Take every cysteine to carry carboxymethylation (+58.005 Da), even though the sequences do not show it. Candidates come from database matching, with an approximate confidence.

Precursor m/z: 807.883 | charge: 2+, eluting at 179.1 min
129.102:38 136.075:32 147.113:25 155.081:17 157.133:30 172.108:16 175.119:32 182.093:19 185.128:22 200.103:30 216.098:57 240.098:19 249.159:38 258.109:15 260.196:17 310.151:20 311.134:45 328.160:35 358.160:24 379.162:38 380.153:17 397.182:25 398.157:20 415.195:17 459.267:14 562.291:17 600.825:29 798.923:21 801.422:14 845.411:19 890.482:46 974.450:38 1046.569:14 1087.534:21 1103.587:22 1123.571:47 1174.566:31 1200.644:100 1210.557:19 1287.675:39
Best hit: YIQCQFEDLNKR (prob. 35%)
Ion assignments:
136.075 → imm(Y)
175.119 → y1
249.159 → a2
1210.557 → y9

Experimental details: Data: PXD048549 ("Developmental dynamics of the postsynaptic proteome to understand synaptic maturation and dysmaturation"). The study's record names Callithrix jacchus and Mus musculus. Sample details: health: normal; time: adult; extract: postsynaptic density fraction. Proteins were proteolysed with trypsin. How were the spectra acquired? On Q Exactive HF-X, using HCD.